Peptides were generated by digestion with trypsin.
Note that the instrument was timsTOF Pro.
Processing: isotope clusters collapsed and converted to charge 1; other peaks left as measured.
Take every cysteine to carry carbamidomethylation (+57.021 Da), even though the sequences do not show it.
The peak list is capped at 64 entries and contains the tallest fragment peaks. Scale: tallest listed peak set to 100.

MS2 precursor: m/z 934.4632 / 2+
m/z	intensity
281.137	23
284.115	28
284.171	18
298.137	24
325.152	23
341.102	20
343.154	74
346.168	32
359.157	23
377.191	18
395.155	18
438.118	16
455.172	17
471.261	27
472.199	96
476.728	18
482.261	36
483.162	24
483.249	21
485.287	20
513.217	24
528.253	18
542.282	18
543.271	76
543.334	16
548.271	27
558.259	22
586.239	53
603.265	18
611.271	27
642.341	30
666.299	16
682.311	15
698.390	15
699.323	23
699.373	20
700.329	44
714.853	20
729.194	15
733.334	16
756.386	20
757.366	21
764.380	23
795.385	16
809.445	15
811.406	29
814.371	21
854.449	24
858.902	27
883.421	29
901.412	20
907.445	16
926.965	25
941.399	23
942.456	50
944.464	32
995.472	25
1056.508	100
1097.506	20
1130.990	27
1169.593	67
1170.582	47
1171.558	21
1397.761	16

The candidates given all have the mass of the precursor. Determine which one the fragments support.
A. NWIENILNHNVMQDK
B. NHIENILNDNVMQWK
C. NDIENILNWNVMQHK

Chosen: C (NDIENILNWNVMQHK). Number of matched b and y ions: 0 for A, 0 for B and 10 for C.

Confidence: firm, 99%
Ions assigned:
ion	m/z
y2	284.17
b3-H2O	325.15
b4-NH3	455.17
b4	472.20
LNWN internal	528.25
y4	543.27
b5	586.24
y5	642.34
b6-NH3	682.31
b6	699.32
y6	756.39
b7-NH3	795.39
y13-NH3++	811.41
y7	942.46
y8	1056.51
y9	1169.59